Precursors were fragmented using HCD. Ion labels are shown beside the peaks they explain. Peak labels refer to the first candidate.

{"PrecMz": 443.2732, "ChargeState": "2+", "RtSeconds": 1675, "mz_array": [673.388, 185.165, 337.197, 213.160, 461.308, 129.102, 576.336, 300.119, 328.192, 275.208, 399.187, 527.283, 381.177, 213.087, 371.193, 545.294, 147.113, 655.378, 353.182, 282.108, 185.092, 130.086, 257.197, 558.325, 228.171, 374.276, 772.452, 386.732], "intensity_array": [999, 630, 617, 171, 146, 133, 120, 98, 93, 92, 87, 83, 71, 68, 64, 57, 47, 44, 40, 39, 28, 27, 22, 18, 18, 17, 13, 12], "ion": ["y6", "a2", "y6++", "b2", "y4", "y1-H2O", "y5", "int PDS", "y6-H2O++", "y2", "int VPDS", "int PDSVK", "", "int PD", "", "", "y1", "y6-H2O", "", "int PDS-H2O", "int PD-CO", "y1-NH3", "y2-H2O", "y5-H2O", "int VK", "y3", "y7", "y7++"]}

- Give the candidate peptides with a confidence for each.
  LVPDSVKK
Confidence in the match: 0.99
Lower-ranked matches: none

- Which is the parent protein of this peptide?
  Transcription and mRNA export factor ENY2 (ENY2, Q9NPA8), residues 78 to 85.

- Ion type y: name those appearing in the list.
  y1, y2, y3, y4, y5, y6 and y7.

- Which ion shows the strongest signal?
  The ion observed at m/z 673.388 is y6. It represents the last 6 residues (PDSVKK), charge 1+.

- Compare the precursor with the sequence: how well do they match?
  Referenced to the computed m/z of 443.2738, the error is -1.4 ppm.